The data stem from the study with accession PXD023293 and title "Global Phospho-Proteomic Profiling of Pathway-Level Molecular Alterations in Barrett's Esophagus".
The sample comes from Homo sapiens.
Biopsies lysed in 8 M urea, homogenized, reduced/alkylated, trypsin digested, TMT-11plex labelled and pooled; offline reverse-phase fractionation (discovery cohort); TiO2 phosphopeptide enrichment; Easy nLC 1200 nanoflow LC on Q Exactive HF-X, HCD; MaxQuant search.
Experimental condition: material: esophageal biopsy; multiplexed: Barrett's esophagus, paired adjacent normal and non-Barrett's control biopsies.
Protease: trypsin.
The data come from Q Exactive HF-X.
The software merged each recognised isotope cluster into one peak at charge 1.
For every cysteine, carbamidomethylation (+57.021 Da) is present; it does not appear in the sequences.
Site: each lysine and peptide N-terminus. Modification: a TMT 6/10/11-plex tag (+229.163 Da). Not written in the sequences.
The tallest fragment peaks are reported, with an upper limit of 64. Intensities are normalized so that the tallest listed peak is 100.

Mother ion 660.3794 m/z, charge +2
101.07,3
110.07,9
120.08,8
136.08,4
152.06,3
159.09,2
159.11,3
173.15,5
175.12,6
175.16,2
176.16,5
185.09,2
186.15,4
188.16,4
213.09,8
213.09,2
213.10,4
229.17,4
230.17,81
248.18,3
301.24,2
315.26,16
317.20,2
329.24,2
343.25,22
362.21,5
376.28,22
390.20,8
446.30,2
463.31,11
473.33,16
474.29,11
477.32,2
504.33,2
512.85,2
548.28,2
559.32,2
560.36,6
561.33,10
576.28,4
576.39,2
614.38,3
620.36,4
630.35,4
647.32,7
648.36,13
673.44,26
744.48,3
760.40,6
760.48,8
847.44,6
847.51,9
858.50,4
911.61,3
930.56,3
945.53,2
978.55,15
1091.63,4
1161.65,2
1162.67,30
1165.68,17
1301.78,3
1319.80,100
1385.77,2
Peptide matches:
1. CWALSPK, 0.99
Modified residues: only the fixed ones
Calculated mass: 1318.7473 Da
Bonds covered: 6 of 6
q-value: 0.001
Species: Homo sapiens
Neutral mass: 1318.744 Da
Fragment ions: {"y1": 376.28, "y2": 473.33, "y3": 560.36, "y4": 673.44, "y5": 744.48, "y6": 930.56, "b1": 390.20, "b2": 576.28, "b3": 647.32, "b4": 760.40, "b5": 847.44, "a1": 362.21, "a2": 548.28, "Imm-W": 159.09, "whole tag": 230.17}